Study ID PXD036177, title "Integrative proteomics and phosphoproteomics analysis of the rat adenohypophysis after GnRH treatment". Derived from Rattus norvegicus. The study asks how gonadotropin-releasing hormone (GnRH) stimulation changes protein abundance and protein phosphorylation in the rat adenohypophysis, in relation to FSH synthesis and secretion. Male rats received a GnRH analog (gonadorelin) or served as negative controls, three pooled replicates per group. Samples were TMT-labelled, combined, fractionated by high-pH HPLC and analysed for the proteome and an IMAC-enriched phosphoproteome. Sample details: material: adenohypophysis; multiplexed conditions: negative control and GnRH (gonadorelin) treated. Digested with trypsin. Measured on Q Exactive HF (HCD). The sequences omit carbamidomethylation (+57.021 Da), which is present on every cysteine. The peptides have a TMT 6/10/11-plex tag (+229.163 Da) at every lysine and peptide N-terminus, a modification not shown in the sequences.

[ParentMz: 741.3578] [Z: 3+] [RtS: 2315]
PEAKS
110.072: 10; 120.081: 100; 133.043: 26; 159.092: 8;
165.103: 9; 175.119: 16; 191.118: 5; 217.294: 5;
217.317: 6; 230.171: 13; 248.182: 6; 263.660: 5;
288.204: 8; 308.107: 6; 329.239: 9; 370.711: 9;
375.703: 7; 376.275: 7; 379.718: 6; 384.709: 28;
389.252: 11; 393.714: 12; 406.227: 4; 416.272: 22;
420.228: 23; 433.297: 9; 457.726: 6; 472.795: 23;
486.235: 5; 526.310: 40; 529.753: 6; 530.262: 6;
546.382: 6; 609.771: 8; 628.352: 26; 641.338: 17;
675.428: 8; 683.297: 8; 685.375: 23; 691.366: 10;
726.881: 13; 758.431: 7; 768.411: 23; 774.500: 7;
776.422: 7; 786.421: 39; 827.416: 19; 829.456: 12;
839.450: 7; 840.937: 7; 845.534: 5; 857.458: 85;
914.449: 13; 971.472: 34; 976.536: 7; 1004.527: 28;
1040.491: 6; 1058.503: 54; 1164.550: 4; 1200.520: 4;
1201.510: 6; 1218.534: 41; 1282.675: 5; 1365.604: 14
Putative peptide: VSPDGTAFCSGSWDHTLR
How sure: near certain
Matched intensity: 75%; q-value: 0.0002; Protein: Guanine nucleotide-binding protein subunit beta-5 (Gnb5, P62882); Protein positions: 333-350; Taxon: Rattus norvegicus; Residues the ladder does not order: P3-D4
Annotation:
immonium F 120.081
b7+ 857.458
y9+ 1058.503
y10+ 1218.534
y4+ 526.310
b6+ 786.421
y8+ 971.472
b8+ 1004.527
immonium C(cam) 133.043
b4+ 628.352
b6-H2O+ 768.411
b5+ 685.375
b2+ 416.272
y6+ 827.416
y5+ 641.338
y1+ 175.119
y11+ 1365.604
cleaved tag 230.171
y7+ 914.449
y3+ 389.252
immonium H 110.072
b1+ 329.239
y10++ 609.771
immonium W 159.092
y2+ 288.204
a6+ 758.431
a8+ 976.536
b7-H2O+ 839.450
y9-H2O+ 1040.491
y9++ 529.753
internal FC 308.107
y10-NH3+ 1201.510
y7++ 457.726
y4++ 263.660
y8++ 486.235
y10-H2O+ 1200.520
b9+ 1164.550